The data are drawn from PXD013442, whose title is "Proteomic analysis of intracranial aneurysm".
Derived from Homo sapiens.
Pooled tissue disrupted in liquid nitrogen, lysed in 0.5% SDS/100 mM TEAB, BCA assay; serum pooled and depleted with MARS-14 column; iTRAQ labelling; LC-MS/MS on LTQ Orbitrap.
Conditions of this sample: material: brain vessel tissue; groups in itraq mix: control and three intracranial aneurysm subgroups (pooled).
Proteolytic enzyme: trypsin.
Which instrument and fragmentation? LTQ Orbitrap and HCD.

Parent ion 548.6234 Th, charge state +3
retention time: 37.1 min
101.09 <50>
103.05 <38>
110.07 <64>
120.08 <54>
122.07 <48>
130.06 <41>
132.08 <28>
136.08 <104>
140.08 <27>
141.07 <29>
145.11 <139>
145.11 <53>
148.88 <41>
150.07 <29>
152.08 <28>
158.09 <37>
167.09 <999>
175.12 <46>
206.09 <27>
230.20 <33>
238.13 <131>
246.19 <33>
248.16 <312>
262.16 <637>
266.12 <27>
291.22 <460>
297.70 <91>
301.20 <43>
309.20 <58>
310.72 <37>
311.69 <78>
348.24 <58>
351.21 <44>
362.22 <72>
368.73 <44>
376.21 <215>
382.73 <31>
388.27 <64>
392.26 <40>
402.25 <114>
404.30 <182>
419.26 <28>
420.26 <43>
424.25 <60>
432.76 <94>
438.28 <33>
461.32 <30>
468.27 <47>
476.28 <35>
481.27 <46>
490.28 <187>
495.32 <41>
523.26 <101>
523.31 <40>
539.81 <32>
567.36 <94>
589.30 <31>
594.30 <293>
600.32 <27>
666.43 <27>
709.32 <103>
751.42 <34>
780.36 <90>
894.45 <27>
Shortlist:
  (+144.10)-IAH(+57.02)VELADAGQYR (70%)
Fragment matches: 110.07 -> immonium H, 136.08 -> immonium Y, 145.11 -> tag ion, 158.09 -> y1-NH3, 175.12 -> y1, 230.20 -> a1, 262.16 -> b3++, 311.69 -> b4++, 376.21 -> b5++, 432.76 -> b6++, 495.32 -> a3, 523.26 -> y4, 523.31 -> b3, 594.30 -> y5, 709.32 -> y6, 751.42 -> b5, 780.36 -> y7